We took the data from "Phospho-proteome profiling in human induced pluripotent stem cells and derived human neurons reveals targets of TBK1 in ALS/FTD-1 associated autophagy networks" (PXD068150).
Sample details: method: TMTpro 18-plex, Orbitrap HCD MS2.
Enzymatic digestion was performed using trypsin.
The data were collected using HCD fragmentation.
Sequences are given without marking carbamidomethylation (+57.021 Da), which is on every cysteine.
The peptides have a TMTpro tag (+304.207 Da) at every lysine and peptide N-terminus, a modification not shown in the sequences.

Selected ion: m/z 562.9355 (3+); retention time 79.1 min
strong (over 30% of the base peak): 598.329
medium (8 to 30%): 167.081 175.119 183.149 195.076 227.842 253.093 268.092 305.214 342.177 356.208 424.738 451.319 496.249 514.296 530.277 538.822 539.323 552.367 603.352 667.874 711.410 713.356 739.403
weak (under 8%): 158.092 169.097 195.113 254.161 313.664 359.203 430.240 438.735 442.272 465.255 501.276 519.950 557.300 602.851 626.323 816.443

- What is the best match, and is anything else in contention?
  1. HDS[Phospho]LHDPAAPSR (0.99)

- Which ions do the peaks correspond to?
  y1-NH3 158.09, internal PA 169.10, y1 175.12, internal HD 253.09, whole tag 305.21, b3-H3PO4^2 313.66, y3-NH3 342.18, y3 359.20, y4 430.24, b5-H3PO4^2 438.74, b1 442.27, b6-H3PO4^2 496.25, y5 501.28, parent-H3PO4^3 530.28, b2 557.30, y6 598.33, b3-H3PO4 626.32, y7 713.36, b4-H3PO4 739.40